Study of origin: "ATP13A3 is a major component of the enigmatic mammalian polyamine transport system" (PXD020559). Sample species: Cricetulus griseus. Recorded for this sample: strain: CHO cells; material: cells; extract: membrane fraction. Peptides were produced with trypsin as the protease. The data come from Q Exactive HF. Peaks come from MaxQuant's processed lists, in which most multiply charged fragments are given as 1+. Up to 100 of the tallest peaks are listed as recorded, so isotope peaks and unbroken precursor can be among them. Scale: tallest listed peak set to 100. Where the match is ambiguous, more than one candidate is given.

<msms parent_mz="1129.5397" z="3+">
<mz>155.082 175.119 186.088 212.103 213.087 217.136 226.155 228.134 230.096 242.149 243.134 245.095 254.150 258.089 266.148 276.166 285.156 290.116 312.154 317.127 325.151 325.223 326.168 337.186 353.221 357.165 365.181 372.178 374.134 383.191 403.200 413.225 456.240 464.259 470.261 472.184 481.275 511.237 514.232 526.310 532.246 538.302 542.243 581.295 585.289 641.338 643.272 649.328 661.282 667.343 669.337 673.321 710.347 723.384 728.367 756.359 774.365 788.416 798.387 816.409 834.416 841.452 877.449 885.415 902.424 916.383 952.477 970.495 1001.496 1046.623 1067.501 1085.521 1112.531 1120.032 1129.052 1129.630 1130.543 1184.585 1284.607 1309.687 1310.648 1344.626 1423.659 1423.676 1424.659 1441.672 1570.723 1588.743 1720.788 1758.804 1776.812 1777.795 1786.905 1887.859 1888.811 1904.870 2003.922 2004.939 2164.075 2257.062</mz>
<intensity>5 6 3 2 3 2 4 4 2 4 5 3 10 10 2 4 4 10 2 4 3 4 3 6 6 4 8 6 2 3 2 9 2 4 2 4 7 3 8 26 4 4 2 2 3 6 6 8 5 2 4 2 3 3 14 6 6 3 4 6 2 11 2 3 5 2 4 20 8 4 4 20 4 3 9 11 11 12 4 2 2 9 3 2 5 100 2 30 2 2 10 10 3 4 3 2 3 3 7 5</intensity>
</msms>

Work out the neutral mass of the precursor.
3385.597 Da = 3 × (m/z − 1.00728).

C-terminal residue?
R (arginine).

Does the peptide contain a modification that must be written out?
Yes - carbamidomethylation on C20.

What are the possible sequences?
- TGMLEELQVEPGVVQGMFPC[Carbamidomethyl]VDELSDIHTR, 99%

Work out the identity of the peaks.
y12 1441.672; y13 1588.743; y4 526.310; y8 970.495; y9 1085.521; y6 728.367; y10 1184.585; y7 841.452; b3 290.116; internal PGV 254.150; internal PC[Carbamidomethyl] 258.089; y15 1776.812; y3 413.225; y11 1344.626; b9 1001.496; b5-H2O 514.232; internal PGVVQ 481.275; y5 641.338; b7-H2O 756.359; internal LEE 372.178; b6-H2O 643.272; b7 774.365; y1 175.119; b8 902.424; internal LE 243.134; y20 2257.062; internal PG 155.082; y12-NH3 1424.659; b6 661.282; y2 276.166; y16-NH3 1887.859; internal QGM 317.127; y8-H2O 952.477; b5 532.246; b10-H2O 1112.531; internal PC[Carbamidomethyl]VD 472.184; internal QV 228.134; internal VQG 285.156; y9-H2O 1067.501; internal LQ 242.149; b12 1284.607; y12-H2O 1423.659; internal VEPG 383.191; internal VEP 326.168; b8-NH3 885.415; y17 2003.922; y17 M+1 2004.939; y20-H2O^2 1120.032; y6-H2O 710.347; internal QG 186.088; y16 1904.870; y13-H2O 1570.723; b4 403.200; y15-H2O 1758.804; internal ELQV 470.261; internal PC[Carbamidomethyl]-CO 230.096